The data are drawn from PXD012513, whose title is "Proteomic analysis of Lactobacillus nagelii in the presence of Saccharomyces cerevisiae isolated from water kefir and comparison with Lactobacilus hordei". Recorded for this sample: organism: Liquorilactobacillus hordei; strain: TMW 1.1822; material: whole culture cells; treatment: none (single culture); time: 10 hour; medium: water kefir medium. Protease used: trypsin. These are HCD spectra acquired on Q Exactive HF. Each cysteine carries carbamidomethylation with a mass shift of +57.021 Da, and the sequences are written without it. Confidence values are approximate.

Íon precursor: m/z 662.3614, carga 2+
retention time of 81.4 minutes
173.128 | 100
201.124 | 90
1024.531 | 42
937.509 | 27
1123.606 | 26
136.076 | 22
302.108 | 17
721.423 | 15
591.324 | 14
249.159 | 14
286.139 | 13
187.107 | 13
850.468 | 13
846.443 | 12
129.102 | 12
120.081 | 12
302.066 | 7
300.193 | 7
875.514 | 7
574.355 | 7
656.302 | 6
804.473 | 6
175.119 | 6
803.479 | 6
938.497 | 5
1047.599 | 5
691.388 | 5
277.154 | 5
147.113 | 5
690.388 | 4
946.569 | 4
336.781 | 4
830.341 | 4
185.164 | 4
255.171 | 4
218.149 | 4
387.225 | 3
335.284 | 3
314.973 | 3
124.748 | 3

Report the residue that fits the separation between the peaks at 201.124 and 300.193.
The gap amounts to 99.069; the matching residue is valine (V) at residue mass 99.068.

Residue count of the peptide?
Residue count: 13.

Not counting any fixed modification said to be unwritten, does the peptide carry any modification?
Negative.

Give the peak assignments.
y1+ +K at 147.113; y2+ +A at 218.149; y6+ at 574.355; y7+ +F at 721.423; y8+ +E at 850.468; y9+ +S at 937.509; y10+ +S at 1024.531; y11+ +V at 1123.606; b2+ +SI at 201.124; b3+ +V at 300.193; b4+ +S at 387.225; y1-H2O+ at 129.102; a2+ at 173.128; int. VS at 187.107; Imm-F at 120.081

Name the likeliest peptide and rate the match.
SIVSSEFATAIAK, 0.99

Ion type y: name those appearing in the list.
y1, y2, y6, y7, y8, y9, y10 and y11.